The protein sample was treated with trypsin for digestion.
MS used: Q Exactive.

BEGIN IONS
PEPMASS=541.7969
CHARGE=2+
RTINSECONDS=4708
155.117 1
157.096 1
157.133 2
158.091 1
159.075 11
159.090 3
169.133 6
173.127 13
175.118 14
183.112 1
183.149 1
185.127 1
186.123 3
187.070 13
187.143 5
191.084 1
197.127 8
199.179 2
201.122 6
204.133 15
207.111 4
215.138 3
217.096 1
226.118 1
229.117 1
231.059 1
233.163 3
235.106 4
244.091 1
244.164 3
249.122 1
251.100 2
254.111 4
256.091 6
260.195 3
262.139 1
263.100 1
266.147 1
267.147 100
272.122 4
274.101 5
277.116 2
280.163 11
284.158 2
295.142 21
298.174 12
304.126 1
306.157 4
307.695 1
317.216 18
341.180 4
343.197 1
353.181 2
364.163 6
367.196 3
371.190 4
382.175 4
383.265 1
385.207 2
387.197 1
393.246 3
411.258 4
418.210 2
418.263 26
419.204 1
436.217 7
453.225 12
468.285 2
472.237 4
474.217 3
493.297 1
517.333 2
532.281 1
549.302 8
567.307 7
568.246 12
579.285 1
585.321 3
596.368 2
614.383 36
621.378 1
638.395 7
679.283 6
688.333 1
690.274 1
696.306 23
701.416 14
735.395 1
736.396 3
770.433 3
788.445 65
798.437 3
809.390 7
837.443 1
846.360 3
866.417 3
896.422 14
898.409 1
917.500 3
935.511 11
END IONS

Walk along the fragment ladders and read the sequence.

In neutral form, the 2+ precursor at m/z 541.7969 has a mass of 1081.579 Da.

y ladder, starting at 19.018 for water plus a proton, read from the C-terminus:
y2 204.133: +185.115 = a gap, perhaps G + K
y3 317.216: +113.083 = L/I
y4 418.263: +101.047 = T
y5 517.333: +99.070 = V
y6 614.383: +97.050 = P
y7 701.416: +87.033 = S
y8 788.445: +87.029 = S
y9 935.511: +147.066 = F
Subtracting the last y ion from MH+: 147.08 = F

We read the b series from the N-terminus, starting from a proton (1.007):
b2 295.142: +294.135 = tentatively F + F
b3 382.175: +87.033 = S

Putting the steps together: FFSSPVTL[185.115]. This is not a full sequence. L is written for L/I.

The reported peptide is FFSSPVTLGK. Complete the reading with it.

Gap 185.115 -> GK (185.116)
Peptide mass: 1081.581 Da (calculated).

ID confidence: 99%
Fragment ions: 169.133: int PV-28 | 173.127: int VT-28 | 183.112: int VT-18 | 186.123: y2-18 | 187.143: int TL-28 | 197.127: int PV | 201.122: int VT | 204.133: y2 | 207.111: int FS-28 | 215.138: int TL | 217.096: int FS-18 | 235.106: int FS | 254.111: int SSP-18 | 266.147: int SPV-18 | 267.147: a2 | 272.122: int SSP | 280.163: int PVT-18 | 284.158: int SPV | 295.142: b2 | 298.174: int PVT | 307.695: y6^2+ | 317.216: y3 | 364.163: b3-18 | 371.190: int SSPV | 382.175: b3 | 385.207: int SPVT | 411.258: int PVTL | 418.263: y4 | 517.333: y5 | 596.368: y6-18 | 614.383: y6 | 701.416: y7 | 770.433: y8-18 | 788.445: y8 | 917.500: y9-18 | 935.511: y9